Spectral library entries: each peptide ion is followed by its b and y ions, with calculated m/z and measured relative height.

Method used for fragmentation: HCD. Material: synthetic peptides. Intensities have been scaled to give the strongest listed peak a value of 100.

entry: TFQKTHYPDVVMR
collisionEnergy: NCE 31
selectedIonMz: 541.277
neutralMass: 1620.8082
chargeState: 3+
peak_mz: [1117.546, 1016.498, 906.447, 879.439, 760.888, 743.383, 724.356, 716.376, 687.353, 623.324, 619.323, 559.767, 559.277, 504.296, 502.253, 453.727, 440.223, 405.228, 377.182, 372.195, 358.692, 306.159, 249.123, 203.118, 175.119]
rel_int: [6.7, 3.3, 8.3, 15.0, 6.7, 15.0, 3.3, 100.0, 20.0, 16.7, 16.7, 6.7, 6.7, 21.7, 1.7, 6.7, 16.7, 8.3, 3.3, 8.3, 50.0, 1.7, 13.3, 3.3, 16.7]
assignment: ["y9", "y8", "b7", "y7", "y12++", "b6", "b12++", "y6", "y11++", "y10++", "y5", "b9++", "y9++", "y4", "b8++", "b7++", "y7++", "y3", "b3", "b6++", "y6++", "y2", "b2", "y3++", "y1"]

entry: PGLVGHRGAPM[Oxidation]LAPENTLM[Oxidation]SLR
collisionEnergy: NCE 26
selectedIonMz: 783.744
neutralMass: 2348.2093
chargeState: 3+
peak_mz: [1273.683, 1147.578, 1126.586, 1098.075, 1089.562, 1076.541, 1041.533, 991.999, 979.488, 963.488, 894.958, 850.445, 845.474, 752.879, 637.345, 635.354, 601.827, 574.292, 545.285, 538.774, 423.241, 367.234, 268.166, 175.119, 155.081]
rel_int: [11.0, 9.0, 3.0, 2.0, 2.0, 77.0, 14.0, 28.0, 2.0, 6.0, 2.0, 7.0, 11.0, 9.0, 100.0, 3.0, 34.0, 5.0, 16.0, 33.0, 3.0, 7.0, 12.0, 4.0, 4.0]
assignment: ["b13", "y10", "y21++", "y20++", "b11", "y9", "y19++", "y18++", "y8", "y17++", "y16++", "y7", "b9", "y13++", "b13++", "y5", "b12++", "y10++", "b11++", "y9++", "b9++", "b4", "b3", "y1", "b2"]

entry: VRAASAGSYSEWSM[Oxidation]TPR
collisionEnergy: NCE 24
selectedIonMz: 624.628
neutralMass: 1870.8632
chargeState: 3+
peak_mz: [1352.623, 1265.591, 1172.504, 1079.512, 1009.441, 950.469, 922.409, 886.905, 863.437, 800.857, 793.366, 750.333, 700.374, 676.815, 633.299, 630.272, 613.342, 607.287, 586.756, 556.320, 540.259, 520.255, 505.224, 485.283, 475.738, 461.708, 432.222, 398.251, 397.187, 373.219, 350.690, 304.147, 272.172, 175.119]
rel_int: [1.0, 4.0, 2.0, 49.0, 31.0, 14.0, 28.0, 3.0, 41.0, 4.0, 93.0, 3.0, 48.0, 7.0, 12.0, 1.0, 11.0, 100.0, 7.0, 6.0, 12.0, 27.0, 10.0, 3.0, 20.0, 2.0, 8.0, 3.0, 34.0, 19.0, 7.0, 6.0, 26.0, 3.0]
assignment: ["b13", "b12", "y9", "b11", "y8", "b10", "y7", "y16++", "b9", "b15++", "y6", "b14++", "b8", "b13++", "b12++", "y10++", "b7", "y5", "y9++", "b6", "b11++", "y4", "y8++", "b5", "b10++", "y7++", "b9++", "b4", "y6++", "y3", "b8++", "y5++", "y2", "y1"]